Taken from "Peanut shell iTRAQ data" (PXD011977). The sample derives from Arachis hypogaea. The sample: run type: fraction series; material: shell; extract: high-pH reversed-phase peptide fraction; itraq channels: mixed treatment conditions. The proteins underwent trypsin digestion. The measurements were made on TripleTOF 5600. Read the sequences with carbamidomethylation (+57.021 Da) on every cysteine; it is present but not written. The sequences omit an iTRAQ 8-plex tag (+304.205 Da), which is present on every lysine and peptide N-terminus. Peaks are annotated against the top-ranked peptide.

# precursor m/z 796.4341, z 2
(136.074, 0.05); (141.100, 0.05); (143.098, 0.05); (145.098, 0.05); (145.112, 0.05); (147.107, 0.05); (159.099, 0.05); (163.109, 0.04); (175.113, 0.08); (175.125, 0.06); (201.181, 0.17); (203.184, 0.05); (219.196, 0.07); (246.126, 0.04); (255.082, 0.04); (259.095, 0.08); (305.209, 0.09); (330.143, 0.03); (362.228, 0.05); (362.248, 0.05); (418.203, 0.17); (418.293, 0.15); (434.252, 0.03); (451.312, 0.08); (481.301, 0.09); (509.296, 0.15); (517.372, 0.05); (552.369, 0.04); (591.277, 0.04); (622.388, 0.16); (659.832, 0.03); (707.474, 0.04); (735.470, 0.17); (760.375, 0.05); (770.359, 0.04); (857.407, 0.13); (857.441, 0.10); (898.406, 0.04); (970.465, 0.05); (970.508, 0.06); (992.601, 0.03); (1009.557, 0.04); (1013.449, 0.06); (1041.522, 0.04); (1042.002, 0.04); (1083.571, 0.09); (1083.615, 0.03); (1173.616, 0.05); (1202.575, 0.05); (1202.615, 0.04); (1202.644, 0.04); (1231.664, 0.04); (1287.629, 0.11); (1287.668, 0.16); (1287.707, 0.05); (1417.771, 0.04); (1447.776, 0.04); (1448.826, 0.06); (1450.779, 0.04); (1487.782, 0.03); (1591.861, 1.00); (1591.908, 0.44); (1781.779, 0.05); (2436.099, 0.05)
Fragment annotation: y4 = 418.203; y9 = 857.407; y10 = 970.508; y11 = 1083.571; b1 = 362.228; b2 = 509.296; b3 = 622.388; b4 = 735.470; b12 = 1417.771; y3-NH3 = 330.143; a2 = 481.301; a4 = 707.474; prec = 1591.861; tag ion = 305.209
Proposed sequence: GFIIPGLGDAGDR
How sure: 99%
Chemical formula: C64[13C]7H114N19[15N]O21; Precursor error: -8.5 ppm; Explained intensity: 41%; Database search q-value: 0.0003; Residues whose order the peaks leave open: P5-D9, A10-D12